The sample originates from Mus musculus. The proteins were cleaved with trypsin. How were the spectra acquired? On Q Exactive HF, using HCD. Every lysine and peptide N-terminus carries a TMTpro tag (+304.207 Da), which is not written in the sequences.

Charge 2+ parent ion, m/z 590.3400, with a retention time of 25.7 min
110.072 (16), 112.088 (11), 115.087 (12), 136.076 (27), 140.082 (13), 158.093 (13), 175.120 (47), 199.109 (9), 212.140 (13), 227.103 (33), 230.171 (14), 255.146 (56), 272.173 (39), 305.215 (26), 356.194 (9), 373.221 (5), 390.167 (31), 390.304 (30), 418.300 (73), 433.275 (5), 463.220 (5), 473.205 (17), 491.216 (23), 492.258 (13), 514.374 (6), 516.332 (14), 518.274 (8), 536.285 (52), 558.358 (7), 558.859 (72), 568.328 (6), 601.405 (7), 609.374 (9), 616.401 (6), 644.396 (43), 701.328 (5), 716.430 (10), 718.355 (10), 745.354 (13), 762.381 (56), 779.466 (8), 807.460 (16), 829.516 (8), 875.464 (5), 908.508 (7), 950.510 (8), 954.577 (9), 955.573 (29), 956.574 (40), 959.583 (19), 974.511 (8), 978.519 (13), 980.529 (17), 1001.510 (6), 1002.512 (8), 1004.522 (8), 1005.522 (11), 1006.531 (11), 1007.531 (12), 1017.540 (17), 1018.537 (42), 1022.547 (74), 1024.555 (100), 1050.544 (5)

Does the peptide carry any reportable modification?
No, none to report.

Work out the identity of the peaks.
mz,ion
175.120,y1 +R
272.173,y2 +P
373.221,y3 +T
536.285,y4 +Y
762.381,y6 +PE
418.300,b1 +L
644.396,b3 +PE
807.460,b4 +Y
908.508,b5 +T
158.093,y1-NH3
255.146,y2-NH3
356.194,y3-NH3
518.274,y4-H2O
745.354,y6-NH3
390.304,a1
616.401,a3
779.466,a4
390.167,int PEY
491.216,int PEYT
112.088,Imm-R-NH3
136.076,Imm-Y
305.215,cleaved tag

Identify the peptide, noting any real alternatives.
LPEYTPR (99%)

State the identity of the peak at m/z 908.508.
The identity of the m/z 908.508 peak is b5: the first 5 residues (LPEYT), charge 1+.

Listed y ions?
y1, y2, y3, y4 and y6.